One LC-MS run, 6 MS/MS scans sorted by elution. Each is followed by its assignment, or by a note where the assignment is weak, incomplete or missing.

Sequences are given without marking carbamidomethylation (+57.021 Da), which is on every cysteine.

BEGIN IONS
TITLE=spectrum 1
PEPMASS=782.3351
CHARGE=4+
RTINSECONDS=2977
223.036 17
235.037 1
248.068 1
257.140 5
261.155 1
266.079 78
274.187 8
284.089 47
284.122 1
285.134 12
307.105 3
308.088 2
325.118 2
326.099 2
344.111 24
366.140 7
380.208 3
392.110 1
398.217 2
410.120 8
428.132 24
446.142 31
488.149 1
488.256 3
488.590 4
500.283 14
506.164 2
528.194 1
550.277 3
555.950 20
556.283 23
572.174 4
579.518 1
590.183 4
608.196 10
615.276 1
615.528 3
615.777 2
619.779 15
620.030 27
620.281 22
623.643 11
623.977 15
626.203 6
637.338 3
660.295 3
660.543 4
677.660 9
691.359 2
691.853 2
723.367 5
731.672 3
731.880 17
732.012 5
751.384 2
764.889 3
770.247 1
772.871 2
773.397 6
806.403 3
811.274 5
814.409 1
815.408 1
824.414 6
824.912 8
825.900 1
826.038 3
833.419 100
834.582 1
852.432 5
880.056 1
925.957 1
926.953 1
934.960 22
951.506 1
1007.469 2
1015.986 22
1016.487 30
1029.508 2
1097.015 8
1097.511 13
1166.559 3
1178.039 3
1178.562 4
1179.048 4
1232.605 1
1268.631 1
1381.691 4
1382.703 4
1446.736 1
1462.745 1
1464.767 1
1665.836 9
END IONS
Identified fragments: nothing assigned
Best match: no reliable match

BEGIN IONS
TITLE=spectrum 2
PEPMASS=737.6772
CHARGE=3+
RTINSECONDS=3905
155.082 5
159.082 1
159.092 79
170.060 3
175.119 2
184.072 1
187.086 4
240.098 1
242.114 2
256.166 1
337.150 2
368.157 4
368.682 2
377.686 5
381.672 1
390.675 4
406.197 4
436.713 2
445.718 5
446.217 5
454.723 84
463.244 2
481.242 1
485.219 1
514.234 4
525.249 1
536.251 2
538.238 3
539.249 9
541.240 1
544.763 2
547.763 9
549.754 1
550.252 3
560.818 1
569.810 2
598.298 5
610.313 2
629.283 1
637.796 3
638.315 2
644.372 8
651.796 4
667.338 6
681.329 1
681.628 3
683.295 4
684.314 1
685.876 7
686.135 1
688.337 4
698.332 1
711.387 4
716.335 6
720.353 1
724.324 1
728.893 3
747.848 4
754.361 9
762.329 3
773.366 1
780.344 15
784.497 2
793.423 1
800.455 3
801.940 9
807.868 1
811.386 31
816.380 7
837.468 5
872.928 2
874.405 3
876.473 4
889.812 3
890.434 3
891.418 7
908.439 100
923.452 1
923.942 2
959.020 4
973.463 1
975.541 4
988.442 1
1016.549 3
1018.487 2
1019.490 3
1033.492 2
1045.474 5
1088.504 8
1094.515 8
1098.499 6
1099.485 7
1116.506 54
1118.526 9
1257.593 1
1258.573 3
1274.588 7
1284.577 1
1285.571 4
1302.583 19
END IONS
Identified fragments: nothing assigned
Best match: unassigned

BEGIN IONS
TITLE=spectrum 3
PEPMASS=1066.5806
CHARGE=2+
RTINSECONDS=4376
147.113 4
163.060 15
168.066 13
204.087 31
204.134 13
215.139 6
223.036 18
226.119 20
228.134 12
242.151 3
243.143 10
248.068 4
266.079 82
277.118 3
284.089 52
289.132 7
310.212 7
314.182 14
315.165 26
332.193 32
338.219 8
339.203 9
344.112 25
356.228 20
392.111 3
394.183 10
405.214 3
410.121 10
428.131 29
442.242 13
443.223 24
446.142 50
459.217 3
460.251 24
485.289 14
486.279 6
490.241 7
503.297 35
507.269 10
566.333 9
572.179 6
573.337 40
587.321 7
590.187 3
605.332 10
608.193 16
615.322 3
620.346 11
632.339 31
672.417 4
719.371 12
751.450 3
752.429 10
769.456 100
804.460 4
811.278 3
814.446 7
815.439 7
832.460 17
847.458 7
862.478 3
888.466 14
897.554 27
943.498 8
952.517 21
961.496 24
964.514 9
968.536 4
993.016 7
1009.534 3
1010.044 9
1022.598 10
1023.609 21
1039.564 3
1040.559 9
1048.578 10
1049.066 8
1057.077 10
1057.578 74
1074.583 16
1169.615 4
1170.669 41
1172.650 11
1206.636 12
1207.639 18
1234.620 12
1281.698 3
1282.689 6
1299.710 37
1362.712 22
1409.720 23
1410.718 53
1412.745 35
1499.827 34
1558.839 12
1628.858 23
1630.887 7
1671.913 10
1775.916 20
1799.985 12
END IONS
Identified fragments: nothing assigned
Best match: unassigned

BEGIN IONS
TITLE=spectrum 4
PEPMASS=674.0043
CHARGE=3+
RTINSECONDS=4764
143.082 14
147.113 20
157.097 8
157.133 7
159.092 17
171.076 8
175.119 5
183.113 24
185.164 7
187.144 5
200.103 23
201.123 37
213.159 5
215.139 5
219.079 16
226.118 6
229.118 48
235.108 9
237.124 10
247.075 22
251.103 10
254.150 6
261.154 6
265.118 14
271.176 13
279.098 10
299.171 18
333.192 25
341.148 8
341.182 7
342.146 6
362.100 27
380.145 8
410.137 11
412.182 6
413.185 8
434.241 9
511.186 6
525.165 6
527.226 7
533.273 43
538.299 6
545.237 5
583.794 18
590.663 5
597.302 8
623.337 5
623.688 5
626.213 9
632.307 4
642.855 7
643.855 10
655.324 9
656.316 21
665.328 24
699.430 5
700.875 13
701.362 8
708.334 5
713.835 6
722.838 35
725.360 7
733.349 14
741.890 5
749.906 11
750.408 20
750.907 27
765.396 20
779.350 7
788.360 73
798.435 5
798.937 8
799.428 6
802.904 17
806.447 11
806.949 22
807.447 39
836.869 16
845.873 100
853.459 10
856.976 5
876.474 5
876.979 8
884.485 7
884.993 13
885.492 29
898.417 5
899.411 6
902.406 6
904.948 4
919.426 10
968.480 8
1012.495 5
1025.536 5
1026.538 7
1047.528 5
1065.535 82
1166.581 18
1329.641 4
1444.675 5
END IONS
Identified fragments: nothing assigned
Best match: unidentified

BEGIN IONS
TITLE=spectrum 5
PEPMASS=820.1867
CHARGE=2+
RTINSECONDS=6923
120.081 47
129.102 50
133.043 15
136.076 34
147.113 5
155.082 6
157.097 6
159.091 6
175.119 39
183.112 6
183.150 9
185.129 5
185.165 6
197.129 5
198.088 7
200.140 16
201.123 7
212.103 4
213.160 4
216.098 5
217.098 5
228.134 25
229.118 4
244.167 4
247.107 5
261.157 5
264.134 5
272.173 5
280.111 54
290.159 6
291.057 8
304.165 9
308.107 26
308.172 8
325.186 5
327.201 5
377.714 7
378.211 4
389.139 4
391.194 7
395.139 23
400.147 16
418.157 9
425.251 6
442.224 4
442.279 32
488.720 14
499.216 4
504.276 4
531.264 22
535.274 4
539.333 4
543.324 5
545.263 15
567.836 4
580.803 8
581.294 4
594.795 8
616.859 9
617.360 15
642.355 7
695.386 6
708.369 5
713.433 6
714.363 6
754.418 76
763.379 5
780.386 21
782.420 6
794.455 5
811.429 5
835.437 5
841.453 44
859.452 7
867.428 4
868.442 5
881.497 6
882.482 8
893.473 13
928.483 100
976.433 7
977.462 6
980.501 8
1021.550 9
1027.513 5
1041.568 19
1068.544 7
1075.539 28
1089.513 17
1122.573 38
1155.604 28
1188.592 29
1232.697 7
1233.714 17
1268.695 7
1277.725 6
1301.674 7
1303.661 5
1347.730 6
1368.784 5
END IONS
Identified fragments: nothing assigned
Best match: unidentified

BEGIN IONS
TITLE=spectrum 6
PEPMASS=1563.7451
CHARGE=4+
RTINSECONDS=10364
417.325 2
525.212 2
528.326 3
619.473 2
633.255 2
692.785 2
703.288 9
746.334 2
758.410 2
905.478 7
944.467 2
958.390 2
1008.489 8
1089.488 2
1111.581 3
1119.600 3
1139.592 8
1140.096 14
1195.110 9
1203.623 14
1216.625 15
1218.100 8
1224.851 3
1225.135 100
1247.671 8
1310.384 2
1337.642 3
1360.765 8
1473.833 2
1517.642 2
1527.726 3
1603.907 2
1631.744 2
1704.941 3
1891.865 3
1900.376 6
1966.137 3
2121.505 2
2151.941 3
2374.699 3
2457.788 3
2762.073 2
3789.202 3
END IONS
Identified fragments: nothing assigned
Best match: no reliable match

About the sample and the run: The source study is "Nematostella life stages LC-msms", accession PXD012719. This one is from Nematostella vectensis. Proteins were digested with trypsin. Acquired on Q Exactive with HCD.